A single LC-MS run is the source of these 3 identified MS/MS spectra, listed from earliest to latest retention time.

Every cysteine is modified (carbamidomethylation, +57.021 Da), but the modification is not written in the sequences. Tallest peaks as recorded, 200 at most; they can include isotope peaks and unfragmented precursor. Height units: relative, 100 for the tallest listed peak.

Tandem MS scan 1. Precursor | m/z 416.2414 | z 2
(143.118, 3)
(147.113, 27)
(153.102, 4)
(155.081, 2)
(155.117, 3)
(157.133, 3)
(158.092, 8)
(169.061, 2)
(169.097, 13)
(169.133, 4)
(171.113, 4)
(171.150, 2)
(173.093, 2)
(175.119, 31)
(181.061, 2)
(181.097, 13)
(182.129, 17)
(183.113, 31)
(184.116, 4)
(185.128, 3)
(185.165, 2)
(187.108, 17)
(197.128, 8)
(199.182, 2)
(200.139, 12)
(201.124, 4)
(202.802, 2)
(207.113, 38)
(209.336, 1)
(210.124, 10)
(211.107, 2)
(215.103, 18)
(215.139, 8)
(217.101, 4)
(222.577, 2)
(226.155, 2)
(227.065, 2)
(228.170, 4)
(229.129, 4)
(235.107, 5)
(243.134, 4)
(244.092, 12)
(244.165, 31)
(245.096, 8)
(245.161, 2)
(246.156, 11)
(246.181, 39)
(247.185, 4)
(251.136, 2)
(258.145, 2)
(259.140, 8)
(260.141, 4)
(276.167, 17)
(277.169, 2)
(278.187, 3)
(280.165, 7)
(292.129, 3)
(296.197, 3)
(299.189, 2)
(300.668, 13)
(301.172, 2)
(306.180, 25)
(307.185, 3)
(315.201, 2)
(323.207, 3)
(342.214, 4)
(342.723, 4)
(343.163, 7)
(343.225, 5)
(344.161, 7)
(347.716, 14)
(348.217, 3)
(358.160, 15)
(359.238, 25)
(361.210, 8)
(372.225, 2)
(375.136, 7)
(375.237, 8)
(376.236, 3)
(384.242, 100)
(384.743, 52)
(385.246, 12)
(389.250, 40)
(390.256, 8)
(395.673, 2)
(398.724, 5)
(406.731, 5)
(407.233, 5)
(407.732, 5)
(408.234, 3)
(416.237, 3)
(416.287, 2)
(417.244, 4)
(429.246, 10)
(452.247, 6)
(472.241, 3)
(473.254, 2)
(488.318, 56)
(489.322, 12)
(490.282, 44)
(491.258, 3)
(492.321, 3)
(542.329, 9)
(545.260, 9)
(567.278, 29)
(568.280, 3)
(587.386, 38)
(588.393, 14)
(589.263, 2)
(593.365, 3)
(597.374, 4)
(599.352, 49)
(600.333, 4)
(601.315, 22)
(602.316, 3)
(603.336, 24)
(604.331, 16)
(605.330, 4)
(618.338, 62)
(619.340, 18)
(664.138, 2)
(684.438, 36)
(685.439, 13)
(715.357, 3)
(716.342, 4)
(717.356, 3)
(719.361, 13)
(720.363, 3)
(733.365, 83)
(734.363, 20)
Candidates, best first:
1. M(+15.99)PVVITR | 0.99
Mods: oxidation on M1
Precursor error: -0.2 ppm
Protein match: dTDP-glucose 4,6-dehydratase (B9G79_09740, A0A1Z3N8N3)
Protein positions: 181-187
Neutral mass: 830.468 Da
Stretches of unproven order: none
Labelled peaks:
  158.092 y1-NH3
  175.119 y1
  181.097 b2-CH4SO
  217.101 a2
  259.140 y2-NH3
  276.167 y2
  277.169 y2 iso1
  280.165 b3-CH4SO
  342.723 y6++
  344.161 b3
  372.225 y3-NH3
  384.242 prec-CH4SO++
  384.743 prec-CH4SO++ iso1
  385.246 prec-CH4SO++ iso2
  389.250 y3
  390.256 y3 iso1
  488.318 y4
  489.322 y4 iso1
  492.321 b5-CH4SO
  587.386 y5
  588.393 y5 iso1
  593.365 b6-CH4SO
  684.438 y6
  685.439 y6 iso1
Likely interfering peptide: VDQMLAR (2+, m/z 416.72): b2 215.103, y2 246.156, b3 343.163, y3 359.238, y4 490.282, y5 618.338, y6 733.365

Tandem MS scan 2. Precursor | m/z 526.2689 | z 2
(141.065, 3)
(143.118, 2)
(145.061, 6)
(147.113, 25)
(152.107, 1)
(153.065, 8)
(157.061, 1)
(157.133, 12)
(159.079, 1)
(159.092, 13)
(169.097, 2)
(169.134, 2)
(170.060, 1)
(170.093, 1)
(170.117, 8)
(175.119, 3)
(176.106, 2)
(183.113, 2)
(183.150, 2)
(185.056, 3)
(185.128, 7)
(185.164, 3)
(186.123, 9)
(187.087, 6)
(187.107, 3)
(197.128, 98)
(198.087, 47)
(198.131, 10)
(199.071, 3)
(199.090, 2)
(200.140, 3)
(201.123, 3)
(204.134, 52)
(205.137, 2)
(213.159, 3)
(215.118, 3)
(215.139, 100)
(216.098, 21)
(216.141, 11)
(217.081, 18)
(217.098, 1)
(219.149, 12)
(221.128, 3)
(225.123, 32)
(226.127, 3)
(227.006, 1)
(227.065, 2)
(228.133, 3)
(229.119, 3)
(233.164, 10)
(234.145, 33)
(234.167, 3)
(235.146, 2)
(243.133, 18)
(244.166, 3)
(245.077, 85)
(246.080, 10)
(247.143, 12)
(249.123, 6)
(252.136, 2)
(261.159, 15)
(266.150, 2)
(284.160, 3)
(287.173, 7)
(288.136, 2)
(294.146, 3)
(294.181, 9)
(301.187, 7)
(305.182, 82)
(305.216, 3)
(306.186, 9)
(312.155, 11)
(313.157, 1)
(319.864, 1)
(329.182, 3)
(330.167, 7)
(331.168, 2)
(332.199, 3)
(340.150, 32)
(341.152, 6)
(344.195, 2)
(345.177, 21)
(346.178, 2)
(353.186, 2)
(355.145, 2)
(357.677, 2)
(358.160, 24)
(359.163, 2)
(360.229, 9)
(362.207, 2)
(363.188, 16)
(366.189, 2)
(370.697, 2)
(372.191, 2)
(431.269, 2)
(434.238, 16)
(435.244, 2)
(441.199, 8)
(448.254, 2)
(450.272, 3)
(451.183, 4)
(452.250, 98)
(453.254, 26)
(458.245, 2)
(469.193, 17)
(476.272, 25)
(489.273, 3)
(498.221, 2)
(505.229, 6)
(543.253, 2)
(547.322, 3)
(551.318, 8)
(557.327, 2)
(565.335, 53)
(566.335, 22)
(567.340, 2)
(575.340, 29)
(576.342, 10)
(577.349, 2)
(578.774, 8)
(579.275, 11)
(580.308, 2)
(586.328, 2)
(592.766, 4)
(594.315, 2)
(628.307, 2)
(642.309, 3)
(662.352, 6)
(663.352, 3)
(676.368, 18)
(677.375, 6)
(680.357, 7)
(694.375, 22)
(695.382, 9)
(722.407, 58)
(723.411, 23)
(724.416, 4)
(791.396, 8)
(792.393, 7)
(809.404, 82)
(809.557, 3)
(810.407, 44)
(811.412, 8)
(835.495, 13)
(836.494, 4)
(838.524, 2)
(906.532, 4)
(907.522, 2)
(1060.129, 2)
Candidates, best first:
1. EIDEIFTGK | 0.99
Mods: none
Precursor error: -0.1 ppm
Neutral mass: 1050.523 Da
Stretches of unproven order: E1-I2
Labelled peaks:
  147.113 y1
  186.123 y2-H2O
  187.107 y2-NH3
  201.123 internal-ID-CO
  204.134 y2
  205.137 y2 iso1
  215.139 a2
  216.141 a2 iso1
  217.081 internal-DE-CO
  221.128 internal-FT-CO
  225.123 b2-H2O
  226.127 b2-H2O iso1
  227.065 internal-DE-H2O
  229.119 internal-ID
  233.164 internal-IF-CO
  234.167 internal-IF-CO iso1
  243.133 b2
  245.077 internal-DE
  246.080 internal-DE iso1
  249.123 internal-FT
  261.159 internal-IF
  287.173 y3-H2O
  305.182 y3
  306.186 y3 iso1
  330.167 a3
  331.168 a3 iso1
  340.150 b3-H2O
  341.152 b3-H2O iso1
  344.195 internal-IFT-H2O
  358.160 b3
  359.163 b3 iso1
  362.207 internal-IFT
  434.238 y4-H2O
  435.244 y4-H2O iso1
  452.250 y4
  453.254 y4 iso1
  469.193 b4-H2O
  505.229 internal-DEIF
  547.322 y5-H2O
  565.335 y5
  566.335 y5 iso1
  567.340 y5 iso2
  676.368 y6-H2O
  677.375 y6-H2O iso1
  694.375 y6
  695.382 y6 iso1
  791.396 y7-H2O
  792.393 y7-H2O iso1
  809.404 y7
  810.407 y7 iso1
  811.412 y7 iso2
Likely interfering peptide: GSALFVIESK (2+, m/z 525.80): b2 145.061, b3 216.098, y2 234.145, b4 329.182, y3 363.188, y4 476.272, y5 575.340, y6 722.407, y7 835.495, y8 906.532

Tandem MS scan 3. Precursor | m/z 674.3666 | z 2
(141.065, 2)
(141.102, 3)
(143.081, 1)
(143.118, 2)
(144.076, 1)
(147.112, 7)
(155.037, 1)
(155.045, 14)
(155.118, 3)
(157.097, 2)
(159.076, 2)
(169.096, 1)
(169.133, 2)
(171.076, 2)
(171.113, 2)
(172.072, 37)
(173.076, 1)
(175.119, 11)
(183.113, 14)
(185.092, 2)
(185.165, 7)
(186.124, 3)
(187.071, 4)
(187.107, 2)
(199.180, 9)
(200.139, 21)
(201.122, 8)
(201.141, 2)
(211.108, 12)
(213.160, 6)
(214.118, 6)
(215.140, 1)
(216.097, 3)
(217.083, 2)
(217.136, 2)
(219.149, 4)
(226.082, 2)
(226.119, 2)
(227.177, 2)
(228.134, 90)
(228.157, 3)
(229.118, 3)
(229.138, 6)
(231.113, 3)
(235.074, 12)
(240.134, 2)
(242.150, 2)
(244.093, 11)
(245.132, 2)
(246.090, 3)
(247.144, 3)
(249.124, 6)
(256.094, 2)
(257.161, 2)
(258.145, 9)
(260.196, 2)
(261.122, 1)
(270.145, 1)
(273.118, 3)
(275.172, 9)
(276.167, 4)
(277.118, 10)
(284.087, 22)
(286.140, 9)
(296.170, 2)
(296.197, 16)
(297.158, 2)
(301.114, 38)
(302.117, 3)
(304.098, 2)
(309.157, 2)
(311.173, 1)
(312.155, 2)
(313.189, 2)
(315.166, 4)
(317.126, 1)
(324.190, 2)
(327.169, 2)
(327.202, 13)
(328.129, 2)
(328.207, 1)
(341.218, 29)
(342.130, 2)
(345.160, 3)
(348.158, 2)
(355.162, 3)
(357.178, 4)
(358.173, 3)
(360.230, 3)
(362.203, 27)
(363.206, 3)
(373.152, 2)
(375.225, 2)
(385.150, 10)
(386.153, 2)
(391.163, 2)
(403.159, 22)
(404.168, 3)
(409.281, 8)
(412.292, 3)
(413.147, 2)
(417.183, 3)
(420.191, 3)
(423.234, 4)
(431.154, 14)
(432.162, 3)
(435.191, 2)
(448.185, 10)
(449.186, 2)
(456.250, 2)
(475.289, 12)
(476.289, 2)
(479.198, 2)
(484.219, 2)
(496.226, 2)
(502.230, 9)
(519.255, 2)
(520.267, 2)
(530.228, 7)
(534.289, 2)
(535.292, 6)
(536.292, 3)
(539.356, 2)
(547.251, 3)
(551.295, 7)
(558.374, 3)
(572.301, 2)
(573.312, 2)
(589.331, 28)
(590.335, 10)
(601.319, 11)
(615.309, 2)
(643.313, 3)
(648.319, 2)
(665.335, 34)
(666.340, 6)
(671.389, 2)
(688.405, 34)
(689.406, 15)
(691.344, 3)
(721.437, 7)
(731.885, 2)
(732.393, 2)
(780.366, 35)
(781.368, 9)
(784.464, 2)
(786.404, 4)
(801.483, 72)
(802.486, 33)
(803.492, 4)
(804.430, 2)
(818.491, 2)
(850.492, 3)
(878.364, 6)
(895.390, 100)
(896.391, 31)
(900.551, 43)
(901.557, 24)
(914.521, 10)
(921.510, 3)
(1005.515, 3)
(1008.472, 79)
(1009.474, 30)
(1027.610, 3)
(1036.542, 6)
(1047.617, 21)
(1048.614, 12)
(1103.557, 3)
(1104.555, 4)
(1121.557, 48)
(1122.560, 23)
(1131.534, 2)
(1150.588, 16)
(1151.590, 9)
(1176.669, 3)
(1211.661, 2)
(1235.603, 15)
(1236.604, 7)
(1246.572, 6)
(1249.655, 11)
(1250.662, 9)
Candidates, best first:
1. GNEFVLVNLSQK | 0.99
Mods: none
Precursor error: -0.6 ppm
Protein match: FHA domain-containing protein (B9G79_15960, A0A1Z3NBY9)
Protein positions: 63-74
Neutral mass: 1346.719 Da
Stretches of unproven order: G1-N2
Labelled peaks:
  144.076 a2
  147.112 y1
  155.045 b2-NH3
  172.072 b2
  173.076 b2 iso1
  257.161 y2-H2O
  258.145 y2-NH3
  273.118 a3
  275.172 y2
  284.087 b3-NH3
  297.158 internal-NLS-H2O
  301.114 b3
  302.117 b3 iso1
  315.166 internal-NLS
  327.202 internal-LVN
  328.207 internal-LVN iso1
  360.230 internal-FVL
  362.203 y3
  363.206 y3 iso1
  373.152 internal-NEF-H2O
  391.163 internal-NEF
  420.191 a4
  431.154 b4-NH3
  448.185 b4
  449.186 b4 iso1
  475.289 y4
  476.289 y4 iso1
  519.255 a5
  530.228 b5-NH3
  547.251 b5
  572.301 y5-NH3
  589.331 y5
  590.335 y5 iso1
  643.313 b6-NH3
  688.405 y6
  689.406 y6 iso1
  784.464 y7-NH3
  801.483 y7
  802.486 y7 iso1
  803.492 y7 iso2
  900.551 y8
  901.557 y8 iso1
  1047.617 y9
  1048.614 y9 iso1
  1176.669 y10
Likely interfering peptide: INLLDDNQFTR (2+, m/z 674.85): y1 175.119, b2 228.134, y2 276.167, b3 341.218, y3 423.234, y4 551.295, y5 665.335, y6 780.366, y7 895.390, y8 1008.472, y9 1121.557, y10 1235.603

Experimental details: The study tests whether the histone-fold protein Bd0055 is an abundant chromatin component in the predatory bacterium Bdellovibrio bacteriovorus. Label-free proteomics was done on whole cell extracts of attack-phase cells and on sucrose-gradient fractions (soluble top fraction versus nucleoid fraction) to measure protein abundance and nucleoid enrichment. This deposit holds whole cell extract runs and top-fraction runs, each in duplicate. Sample details: organism: Bdellovibrio bacteriovorus; material: cells; extract: whole cell extract; method: Q Exactive, HCD, 120 min gradient. The sample was digested using trypsin. Fragmentation = HCD.